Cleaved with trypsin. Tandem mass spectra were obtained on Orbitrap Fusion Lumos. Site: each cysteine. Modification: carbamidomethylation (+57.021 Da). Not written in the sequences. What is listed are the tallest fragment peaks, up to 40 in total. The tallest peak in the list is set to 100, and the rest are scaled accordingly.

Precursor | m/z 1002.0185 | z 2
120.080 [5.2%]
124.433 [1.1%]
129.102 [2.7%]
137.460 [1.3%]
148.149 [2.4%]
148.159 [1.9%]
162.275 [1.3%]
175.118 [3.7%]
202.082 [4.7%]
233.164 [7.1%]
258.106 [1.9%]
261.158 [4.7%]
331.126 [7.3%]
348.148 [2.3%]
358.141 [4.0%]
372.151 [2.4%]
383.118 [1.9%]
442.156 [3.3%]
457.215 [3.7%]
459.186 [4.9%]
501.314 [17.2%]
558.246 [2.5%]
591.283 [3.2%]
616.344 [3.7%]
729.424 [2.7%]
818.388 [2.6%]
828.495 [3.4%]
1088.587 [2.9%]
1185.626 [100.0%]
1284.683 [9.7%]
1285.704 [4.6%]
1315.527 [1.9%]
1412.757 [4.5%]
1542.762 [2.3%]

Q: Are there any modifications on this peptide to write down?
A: Nope.

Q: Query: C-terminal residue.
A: Arginine [R].

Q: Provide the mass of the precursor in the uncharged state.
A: 2002.022 Da, from (m/z − 1.00728) × 2.

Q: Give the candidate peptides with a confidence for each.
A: FISNEQVPMEVIDNVIR
Match probability: 99%

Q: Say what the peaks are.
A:
- 175.118: y1
- 501.314: y4
- 616.344: y5
- 729.424: y6
- 828.495: y7
- 1088.587: y9
- 1185.626: y10
- 1284.683: y11
- 1412.757: y12
- 261.158: b2
- 591.283: b5
- 818.388: b7
- 233.164: a2
- 202.082: int(SN)
- 258.106: int(EQ)
- 331.126: int(SNE)
- 358.141: int(PME)
- 372.151: int(NEQ)
- 459.186: int(SNEQ)
- 120.080: imm. F